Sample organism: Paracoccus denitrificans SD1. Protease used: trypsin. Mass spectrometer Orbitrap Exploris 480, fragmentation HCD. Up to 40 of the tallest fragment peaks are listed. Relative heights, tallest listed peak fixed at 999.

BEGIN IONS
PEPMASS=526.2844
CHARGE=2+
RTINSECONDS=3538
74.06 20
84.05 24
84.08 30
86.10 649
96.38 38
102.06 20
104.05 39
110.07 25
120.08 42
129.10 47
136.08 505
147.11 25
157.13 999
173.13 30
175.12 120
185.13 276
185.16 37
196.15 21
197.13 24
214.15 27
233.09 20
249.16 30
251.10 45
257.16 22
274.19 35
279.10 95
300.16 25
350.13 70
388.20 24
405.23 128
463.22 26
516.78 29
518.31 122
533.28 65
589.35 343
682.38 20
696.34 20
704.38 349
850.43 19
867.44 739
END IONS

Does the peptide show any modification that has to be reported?
No reportable modification.

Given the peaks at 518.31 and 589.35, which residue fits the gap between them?
The observed gap, 71.04, agrees with the residue mass of alanine (A), 71.04.

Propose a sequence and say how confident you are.
AIYDAIMVR
Est. probability: 0.99
Not ruled out: -

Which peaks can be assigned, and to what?
86.10 -> imm L/I | 104.05 -> imm M | 136.08 -> imm Y | 157.13 -> a2 | 175.12 -> y1 | 185.13 -> b2 | 251.10 -> YD-CO internal | 257.16 -> y2-NH3 | 274.19 -> y2 | 279.10 -> YD internal | 300.16 -> DAI internal | 350.13 -> YDA internal | 388.20 -> y3-NH3 | 405.23 -> y3 | 463.22 -> b4 | 518.31 -> y4 | 589.35 -> y5 | 704.38 -> y6 | 867.44 -> y7

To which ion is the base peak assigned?
Ion a2 is the peak at m/z 157.13: the first 2 residues (AI), charge 1+, minus CO.

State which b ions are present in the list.
b2 and b4.